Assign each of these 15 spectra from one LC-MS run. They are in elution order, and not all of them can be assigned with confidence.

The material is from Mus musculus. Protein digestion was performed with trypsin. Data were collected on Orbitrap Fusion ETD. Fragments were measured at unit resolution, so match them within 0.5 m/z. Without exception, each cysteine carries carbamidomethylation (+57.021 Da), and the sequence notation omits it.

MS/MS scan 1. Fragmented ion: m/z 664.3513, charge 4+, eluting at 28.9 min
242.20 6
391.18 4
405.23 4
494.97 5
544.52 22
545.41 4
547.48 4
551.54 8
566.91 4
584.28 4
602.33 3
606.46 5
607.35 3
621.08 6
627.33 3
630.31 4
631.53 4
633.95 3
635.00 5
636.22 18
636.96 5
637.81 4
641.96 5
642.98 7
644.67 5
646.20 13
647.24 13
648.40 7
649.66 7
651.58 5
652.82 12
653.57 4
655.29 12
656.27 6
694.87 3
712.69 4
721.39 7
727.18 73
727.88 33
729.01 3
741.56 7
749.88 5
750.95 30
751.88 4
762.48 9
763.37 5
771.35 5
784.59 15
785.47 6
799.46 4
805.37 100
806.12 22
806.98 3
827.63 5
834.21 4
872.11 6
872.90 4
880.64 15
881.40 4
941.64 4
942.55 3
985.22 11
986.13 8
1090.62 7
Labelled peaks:
242.20: b(2)
405.23: b(3)
544.52: y(10)^2
727.18: b(14)^2 or y(21)^3
750.95: y(22)^3
784.59: b(15)^2
805.37: y(23)^3
941.64: y(18)^2
985.22: y(19)^2
Matches:
1. IKYAPISGGDHAEIDVPKSQQATTK (0.90)
Calculated monoisotopic mass: 2653.3711 Da | Intensity explained: 42% | Species: Mus musculus

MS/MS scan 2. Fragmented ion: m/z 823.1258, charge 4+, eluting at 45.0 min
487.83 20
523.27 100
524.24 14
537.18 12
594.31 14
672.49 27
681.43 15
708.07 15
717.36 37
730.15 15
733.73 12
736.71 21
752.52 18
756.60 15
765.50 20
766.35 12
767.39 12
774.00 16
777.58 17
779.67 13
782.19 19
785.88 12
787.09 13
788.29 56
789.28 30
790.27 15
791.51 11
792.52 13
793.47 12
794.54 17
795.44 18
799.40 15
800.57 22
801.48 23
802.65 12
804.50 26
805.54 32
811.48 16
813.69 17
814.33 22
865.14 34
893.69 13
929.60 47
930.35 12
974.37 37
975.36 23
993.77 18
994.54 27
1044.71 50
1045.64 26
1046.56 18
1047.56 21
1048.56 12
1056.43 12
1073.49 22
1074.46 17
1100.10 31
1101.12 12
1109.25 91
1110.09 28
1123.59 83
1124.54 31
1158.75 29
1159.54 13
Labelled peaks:
487.83: b(7)^2
537.18: b(8)^2
788.29: b(6)
789.28: b(6) iso1
865.14: y(15)^2
929.60: y(16)^2
974.37: b(7)
975.36: b(7) iso1
1044.71: y(18)^2
1073.49: b(8)
1074.46: b(8) iso1
1109.25: y(19)^2
1158.75: y(20)^2
Matches:
1. HVEMYQWVETEESSEYTEDGQVKKETK (0.90)
Calculated monoisotopic mass: 3288.4769 Da | Intensity explained: 31% | Species: Mus musculus

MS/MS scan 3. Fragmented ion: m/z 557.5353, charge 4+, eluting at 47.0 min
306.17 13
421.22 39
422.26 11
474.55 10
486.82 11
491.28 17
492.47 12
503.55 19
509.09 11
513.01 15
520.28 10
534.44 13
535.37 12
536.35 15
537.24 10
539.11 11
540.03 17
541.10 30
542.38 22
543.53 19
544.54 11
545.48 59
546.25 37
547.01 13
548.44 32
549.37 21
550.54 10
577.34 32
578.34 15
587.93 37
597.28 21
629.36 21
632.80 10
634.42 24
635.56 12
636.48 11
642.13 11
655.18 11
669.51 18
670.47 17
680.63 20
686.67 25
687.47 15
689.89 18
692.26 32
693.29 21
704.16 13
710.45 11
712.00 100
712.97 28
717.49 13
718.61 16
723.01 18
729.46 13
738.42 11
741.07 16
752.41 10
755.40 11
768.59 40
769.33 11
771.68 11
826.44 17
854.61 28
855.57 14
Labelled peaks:
306.17: y(2)
421.22: y(3)
422.26: y(3) iso1
520.28: y(4)
577.34: y(5)
578.34: y(5) iso1
692.26: y(6)
712.00: b(13)^2
768.59: b(14)^2
854.61: b(16)^2
Matches:
1. VAGKPQYLHIGEEIDGVDMR (0.90)
Calculated monoisotopic mass: 2226.1103 Da | Intensity explained: 26% | Species: Mus musculus

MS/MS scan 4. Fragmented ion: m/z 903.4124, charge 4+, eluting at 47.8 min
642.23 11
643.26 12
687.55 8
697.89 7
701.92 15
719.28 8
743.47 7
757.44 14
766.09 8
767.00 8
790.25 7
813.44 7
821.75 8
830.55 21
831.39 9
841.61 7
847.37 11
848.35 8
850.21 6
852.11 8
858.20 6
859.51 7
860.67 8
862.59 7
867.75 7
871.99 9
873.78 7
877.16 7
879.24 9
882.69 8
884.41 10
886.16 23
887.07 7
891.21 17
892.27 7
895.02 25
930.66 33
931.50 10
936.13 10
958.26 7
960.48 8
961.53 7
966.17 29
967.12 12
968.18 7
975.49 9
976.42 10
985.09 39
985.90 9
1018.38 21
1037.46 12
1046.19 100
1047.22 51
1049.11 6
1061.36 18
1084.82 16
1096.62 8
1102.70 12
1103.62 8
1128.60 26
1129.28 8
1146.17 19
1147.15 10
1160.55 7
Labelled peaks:
642.23: b(6)-NH3
757.44: y(7)-H2O
830.55: y(15)^2
895.02: y(16)^2
930.66: y(17)^2
960.48: y(9)
966.17: y(18)^2
976.42: b(17)^2
985.09: y(26)^3
1046.19: y(19)^2
1102.70: y(20)^2
1146.17: y(21)^2
Matches:
1. (-17.03)-QTM(+15.99)AEVFEKEQSICAAEEQPTEDGQSDANKIK (0.90)
Calculated monoisotopic mass: 3609.6087 Da | Intensity explained: 37% | Species: Mus musculus

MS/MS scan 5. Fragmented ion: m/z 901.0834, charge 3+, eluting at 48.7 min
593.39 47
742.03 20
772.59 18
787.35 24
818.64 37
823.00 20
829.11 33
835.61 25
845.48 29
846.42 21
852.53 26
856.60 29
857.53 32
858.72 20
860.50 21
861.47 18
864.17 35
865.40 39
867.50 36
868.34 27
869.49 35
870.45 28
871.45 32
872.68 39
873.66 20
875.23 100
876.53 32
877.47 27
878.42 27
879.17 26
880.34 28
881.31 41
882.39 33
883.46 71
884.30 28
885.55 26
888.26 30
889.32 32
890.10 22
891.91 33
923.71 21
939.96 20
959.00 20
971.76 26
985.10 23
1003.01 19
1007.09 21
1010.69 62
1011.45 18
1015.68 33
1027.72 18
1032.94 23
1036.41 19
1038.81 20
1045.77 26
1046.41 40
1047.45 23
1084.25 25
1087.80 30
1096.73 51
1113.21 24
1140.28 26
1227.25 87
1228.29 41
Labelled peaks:
818.64: y(22)^3
845.48: y(7)
923.71: y(15)^2
1010.69: y(17)^2
1046.41: y(18)^2
1096.73: y(19)^2
1140.28: y(20)^2
1227.25: y(22)^2
Matches:
1. FTSSSTASSYNHMDPDKLNGLWSR (0.90)
Calculated monoisotopic mass: 2700.2238 Da | Intensity explained: 18% | Species: Mus musculus

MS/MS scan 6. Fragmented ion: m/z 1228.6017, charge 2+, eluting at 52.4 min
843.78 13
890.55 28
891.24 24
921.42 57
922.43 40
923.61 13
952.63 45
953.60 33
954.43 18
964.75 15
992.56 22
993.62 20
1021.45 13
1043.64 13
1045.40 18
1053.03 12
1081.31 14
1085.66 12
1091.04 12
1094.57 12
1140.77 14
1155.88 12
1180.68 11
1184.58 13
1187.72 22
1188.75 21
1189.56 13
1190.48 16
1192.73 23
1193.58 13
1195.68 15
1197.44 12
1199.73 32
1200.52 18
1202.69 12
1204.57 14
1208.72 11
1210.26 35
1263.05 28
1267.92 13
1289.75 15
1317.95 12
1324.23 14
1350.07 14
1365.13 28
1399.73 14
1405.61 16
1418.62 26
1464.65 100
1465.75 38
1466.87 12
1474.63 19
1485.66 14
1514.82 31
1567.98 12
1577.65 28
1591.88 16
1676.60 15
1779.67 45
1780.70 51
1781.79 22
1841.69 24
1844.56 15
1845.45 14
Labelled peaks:
992.56: b(8)
1021.45: y(10)
1192.73: a(10)
1202.69: b(10)-H2O
1418.62: b(12)-NH3
1464.65: y(14)
1465.75: y(14) iso1
1577.65: y(15)
1591.88: b(14)
Matches:
1. LFNYNKVLPMNTGVEAGETACK (0.90)
Calculated monoisotopic mass: 2455.1876 Da | Intensity explained: 20% | Species: Mus musculus

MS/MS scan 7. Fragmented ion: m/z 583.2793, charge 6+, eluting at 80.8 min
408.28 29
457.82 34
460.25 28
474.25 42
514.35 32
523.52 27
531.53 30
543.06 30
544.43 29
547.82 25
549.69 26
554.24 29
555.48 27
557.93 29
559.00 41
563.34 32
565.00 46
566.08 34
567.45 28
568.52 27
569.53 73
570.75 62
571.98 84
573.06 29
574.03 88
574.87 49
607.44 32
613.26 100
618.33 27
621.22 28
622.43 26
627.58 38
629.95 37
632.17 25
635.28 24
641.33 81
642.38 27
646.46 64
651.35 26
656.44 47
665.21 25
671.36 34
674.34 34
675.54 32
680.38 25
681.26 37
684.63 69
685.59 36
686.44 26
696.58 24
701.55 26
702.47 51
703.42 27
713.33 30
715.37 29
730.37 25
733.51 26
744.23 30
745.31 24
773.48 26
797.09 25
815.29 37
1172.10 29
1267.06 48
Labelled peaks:
460.25: b(5)
474.25: y(4)
559.00: b(6)
613.26: y(17)^3
744.23: b(8)
797.09: y(15)^2
815.29: b(9)
1267.06: b(26)^2
Matches:
1. AEGSDVANAVLDGADCIMLSGETAKGDYPLEAVR (0.90)
Calculated monoisotopic mass: 3493.6341 Da | Intensity explained: 15% | Species: Mus musculus

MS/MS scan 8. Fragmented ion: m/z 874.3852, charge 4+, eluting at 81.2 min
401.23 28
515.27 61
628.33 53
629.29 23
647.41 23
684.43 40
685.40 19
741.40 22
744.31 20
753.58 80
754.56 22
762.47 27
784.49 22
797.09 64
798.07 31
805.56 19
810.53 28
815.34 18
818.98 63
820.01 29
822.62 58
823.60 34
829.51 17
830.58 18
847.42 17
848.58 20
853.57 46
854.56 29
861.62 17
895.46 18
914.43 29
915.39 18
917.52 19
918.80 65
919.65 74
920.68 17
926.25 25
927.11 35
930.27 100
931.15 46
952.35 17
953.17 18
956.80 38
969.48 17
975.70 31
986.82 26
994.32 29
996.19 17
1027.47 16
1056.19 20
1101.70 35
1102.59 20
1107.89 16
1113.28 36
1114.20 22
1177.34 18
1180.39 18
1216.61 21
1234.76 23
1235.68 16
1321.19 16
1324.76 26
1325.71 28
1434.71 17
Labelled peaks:
401.23: y(3)
515.27: y(4)
628.33: y(5)
629.29: y(5) iso1
647.41: b(11)^2
741.40: y(6)
744.31: b(7)
762.47: b(13)^2
818.98: b(14)^2
822.62: y(14)^2
917.52: b(16)-H2O^2
926.25: b(16)^2
930.27: y(16)^2
969.48: y(8)
986.82: y(17)^2
1101.70: y(19)^2
1180.39: b(10)
1321.19: b(23)^2
Matches:
1. HDDSSDSFCEIDDIQSPDAEYVDLLLNPER (0.90)
Calculated monoisotopic mass: 3493.5104 Da | Intensity explained: 33% | Species: Mus musculus

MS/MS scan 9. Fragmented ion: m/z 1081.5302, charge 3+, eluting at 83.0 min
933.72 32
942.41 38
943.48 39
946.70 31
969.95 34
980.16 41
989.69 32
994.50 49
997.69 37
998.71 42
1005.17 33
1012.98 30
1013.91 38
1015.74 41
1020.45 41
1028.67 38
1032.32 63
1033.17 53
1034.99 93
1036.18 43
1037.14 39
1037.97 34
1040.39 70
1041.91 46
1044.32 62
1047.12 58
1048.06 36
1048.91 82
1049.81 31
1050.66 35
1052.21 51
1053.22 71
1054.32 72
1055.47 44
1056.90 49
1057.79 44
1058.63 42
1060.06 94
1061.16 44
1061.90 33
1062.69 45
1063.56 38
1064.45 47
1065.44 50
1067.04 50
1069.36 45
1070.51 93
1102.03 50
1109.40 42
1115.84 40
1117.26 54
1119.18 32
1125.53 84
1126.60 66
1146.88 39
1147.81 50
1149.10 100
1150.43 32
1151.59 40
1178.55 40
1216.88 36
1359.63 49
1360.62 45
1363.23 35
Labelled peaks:
942.41: b(17)^2
989.69: y(17)^2
994.50: y(9)
1065.44: b(10)
1125.53: y(10)
1126.60: y(10) iso1
1178.55: b(11)
1359.63: y(12)
1360.62: y(12) iso1
Matches:
1. YSGKDGNNTQLSKTEFLSFMNTELAAFTK (0.60)
2. none of these (0.40)

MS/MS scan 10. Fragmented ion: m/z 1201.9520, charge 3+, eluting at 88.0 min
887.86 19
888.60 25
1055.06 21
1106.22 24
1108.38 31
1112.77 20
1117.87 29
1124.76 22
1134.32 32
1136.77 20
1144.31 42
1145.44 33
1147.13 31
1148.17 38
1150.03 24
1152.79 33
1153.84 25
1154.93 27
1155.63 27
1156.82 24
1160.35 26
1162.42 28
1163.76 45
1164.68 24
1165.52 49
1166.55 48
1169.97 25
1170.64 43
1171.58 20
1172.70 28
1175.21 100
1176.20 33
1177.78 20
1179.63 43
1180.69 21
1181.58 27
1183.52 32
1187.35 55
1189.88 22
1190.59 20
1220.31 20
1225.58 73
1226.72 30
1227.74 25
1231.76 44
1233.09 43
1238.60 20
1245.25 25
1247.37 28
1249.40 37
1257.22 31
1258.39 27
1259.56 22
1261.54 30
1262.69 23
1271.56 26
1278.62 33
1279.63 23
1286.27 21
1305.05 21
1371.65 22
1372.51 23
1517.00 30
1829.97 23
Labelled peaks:
887.86: y(16)^2
1147.13: y(20)^2
1163.76: b(21)^2
1165.52: y(10)
1220.31: b(22)^2
1261.54: y(22)^2 or y(11)-NH3
1278.62: y(11)
1279.63: y(11) iso1
1305.05: y(23)^2
1829.97: b(16)
Matches:
1. ISATSIFFESMPYKLNPQTGLIDYDQLALTAR (0.60)
2. none of these (0.40)

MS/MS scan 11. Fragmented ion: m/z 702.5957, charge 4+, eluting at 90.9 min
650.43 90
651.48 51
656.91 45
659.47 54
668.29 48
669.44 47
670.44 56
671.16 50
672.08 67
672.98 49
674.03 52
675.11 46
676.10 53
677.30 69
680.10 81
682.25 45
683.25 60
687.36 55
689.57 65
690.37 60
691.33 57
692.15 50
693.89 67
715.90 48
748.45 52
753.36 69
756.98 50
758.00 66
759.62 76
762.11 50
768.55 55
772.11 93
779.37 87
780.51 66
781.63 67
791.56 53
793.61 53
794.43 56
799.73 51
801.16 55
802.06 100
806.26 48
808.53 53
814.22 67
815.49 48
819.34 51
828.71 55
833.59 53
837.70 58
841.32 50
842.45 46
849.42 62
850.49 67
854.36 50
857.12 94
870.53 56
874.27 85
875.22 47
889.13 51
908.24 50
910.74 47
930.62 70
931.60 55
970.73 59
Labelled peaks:
650.43: y(6)
768.55: b(14)^2
779.37: y(7)
Matches:
1. DGNNTQLSKTEFLSFMNTELAAFTK (0.90)
Calculated monoisotopic mass: 2806.3484 Da | Intensity explained: 6% | Species: Mus musculus

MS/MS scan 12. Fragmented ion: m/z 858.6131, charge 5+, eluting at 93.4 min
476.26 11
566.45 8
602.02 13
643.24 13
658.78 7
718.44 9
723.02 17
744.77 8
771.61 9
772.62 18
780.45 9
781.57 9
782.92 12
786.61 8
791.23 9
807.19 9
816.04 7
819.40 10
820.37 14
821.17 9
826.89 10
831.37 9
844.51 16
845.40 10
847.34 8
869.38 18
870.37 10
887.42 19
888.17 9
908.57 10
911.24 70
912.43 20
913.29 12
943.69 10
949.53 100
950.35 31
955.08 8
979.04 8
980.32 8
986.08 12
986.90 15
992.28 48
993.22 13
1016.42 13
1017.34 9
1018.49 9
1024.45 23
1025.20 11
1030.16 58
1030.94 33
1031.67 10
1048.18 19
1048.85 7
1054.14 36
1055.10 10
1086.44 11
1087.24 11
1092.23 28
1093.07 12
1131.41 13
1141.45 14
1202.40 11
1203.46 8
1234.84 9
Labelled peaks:
476.26: y(4)
566.45: b(10)^2
602.02: b(11)^2
643.24: b(6)
658.78: b(12)^2
718.44: y(6)
780.45: b(14)^2
816.04: b(15)^2
831.37: y(7)
869.38: b(8)
870.37: b(8) iso1
911.24: y(25)^3
949.53: y(26)^3
992.28: y(27)^3
1016.42: b(9)
1017.34: b(9) iso1
1030.16: y(28)^3
1031.67: y(9)
1054.14: b(19)^2
1092.23: y(20)^2 or y(30)^3
1131.41: b(10)
1202.40: b(11)
1203.46: b(11) iso1
Matches:
1. GSVHDFPEFDANQDAEALYTAMKGFGSDKESILELITSR (0.90)
Calculated monoisotopic mass: 4288.0270 Da | Intensity explained: 50%

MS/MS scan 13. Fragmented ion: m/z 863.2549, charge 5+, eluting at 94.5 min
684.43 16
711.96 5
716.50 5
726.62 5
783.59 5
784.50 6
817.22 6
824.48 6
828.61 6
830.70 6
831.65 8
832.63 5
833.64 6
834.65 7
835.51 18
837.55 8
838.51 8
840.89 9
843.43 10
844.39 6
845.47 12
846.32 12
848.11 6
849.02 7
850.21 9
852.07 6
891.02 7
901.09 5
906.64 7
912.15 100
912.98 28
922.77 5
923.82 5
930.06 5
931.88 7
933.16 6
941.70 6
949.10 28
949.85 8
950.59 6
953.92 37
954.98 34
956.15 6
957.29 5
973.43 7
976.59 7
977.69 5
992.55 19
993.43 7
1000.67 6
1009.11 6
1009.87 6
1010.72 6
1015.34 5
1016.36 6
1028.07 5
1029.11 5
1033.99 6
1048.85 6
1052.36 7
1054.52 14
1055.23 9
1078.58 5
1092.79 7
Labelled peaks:
912.15: y(24)^3
992.55: y(26)^3
1054.52: y(28)^3
Matches:
1. ISTSLPVLDLIDAIQPGSINYDLLKTENLDDEEKLNNAK (0.60)
2. none of these (0.40)

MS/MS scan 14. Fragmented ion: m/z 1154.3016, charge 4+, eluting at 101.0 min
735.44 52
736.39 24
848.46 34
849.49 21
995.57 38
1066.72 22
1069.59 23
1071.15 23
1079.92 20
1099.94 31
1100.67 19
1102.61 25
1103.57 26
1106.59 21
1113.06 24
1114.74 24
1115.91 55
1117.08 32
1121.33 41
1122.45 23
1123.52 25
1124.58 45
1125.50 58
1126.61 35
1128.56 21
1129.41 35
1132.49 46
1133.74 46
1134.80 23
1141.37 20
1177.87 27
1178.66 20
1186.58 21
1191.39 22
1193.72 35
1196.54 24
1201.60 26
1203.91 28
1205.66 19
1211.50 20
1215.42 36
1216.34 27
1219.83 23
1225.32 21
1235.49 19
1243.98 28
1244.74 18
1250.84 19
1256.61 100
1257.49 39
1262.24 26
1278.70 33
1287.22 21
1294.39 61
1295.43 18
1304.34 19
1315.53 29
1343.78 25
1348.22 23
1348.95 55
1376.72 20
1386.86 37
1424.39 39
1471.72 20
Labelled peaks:
735.44: y(6)
736.39: y(6) iso1
848.46: y(7)
849.49: y(7) iso1
995.57: y(8)
1106.59: y(9)-NH3
1123.52: y(9)
1141.37: y(20)^2
1205.66: y(21)^2
1215.42: b(11)
1216.34: b(11) iso1
1287.22: y(22)^2 or b(23)-H2O^2
1348.22: y(35)^3
1471.72: b(13)
Matches:
1. ENDDVVSEDLVQQDVQDLYEAGELKWGTDEAQFIYILGNR (0.90)
Calculated monoisotopic mass: 4613.1722 Da | Intensity explained: 20%

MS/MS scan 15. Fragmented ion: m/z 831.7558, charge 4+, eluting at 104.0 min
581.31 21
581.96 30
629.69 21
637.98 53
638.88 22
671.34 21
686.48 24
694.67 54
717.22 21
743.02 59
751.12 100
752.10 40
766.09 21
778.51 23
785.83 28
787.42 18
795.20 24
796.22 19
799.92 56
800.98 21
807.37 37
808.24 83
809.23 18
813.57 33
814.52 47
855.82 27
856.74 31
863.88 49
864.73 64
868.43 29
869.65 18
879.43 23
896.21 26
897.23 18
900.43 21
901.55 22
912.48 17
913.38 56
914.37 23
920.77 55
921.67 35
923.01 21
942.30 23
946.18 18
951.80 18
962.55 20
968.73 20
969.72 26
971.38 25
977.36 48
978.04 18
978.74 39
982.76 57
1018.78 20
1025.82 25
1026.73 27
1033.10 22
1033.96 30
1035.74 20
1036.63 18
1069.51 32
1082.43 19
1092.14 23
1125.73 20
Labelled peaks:
751.12: y(20)^3 or y(13)^2
799.92: b(15)^2
863.88: y(15)^2
920.77: y(16)^2
977.36: y(17)^2
1025.82: b(19)^2
1033.96: y(18)^2
1069.51: y(19)^2
1082.43: b(20)^2
1125.73: y(20)^2 or b(21)^2
Matches:
1. MEAASTWALLLALLLLLLLLSLTLFRTPAR (0.90)
Calculated monoisotopic mass: 3322.9818 Da | Intensity explained: 22% | Species: Mus musculus